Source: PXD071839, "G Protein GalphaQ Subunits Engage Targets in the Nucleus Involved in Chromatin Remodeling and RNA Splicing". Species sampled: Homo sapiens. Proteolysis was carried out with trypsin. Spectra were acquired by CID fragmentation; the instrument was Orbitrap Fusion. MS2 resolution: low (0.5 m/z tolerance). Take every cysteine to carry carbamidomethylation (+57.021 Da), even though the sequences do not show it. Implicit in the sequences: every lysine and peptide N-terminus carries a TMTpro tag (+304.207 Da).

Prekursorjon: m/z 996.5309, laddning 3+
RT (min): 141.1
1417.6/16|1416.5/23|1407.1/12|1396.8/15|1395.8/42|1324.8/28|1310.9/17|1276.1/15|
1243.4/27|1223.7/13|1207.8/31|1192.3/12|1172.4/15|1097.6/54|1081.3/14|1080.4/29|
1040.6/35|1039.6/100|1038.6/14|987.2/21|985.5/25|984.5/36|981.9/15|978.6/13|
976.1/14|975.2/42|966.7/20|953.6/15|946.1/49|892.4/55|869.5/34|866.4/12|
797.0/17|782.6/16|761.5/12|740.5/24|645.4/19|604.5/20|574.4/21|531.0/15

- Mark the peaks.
  y5+ = 574.4, b3+ = 604.5, y6+ = 645.4, b10++ = 740.5, y7+ = 782.6, b11++ = 797.0, y23+++ = 866.4, y8+ = 869.5, b5+ = 892.4, b14++ = 946.1, y18++ = 975.2, y9+ = 984.5, y9+ iso1 = 985.5, b6+ = 1039.6, b6+ iso1 = 1040.6, y10+ = 1097.6, b18++ = 1172.4, b19++ = 1207.8, b8+ = 1223.7, b20++ = 1243.4, y12+ = 1324.8, y13+ = 1395.8, y13+ iso1 = 1396.8, b23++ = 1407.1

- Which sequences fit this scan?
  SVLCQFPSQQIANILDSHAATLNR
Confidence in the match: secure

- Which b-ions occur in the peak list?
  b3, b5, b6, b8, b10, b11, b14, b18, b19, b20 and b23.

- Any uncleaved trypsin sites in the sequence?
  Zero missed sites.

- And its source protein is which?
  Acetyl-CoA carboxylase 1 (ACACA, Q13085), residues 931 to 954.

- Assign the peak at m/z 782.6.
  mz=782.6; ion=y7+; description=the last 7 residues (HAATLNR), charge 1+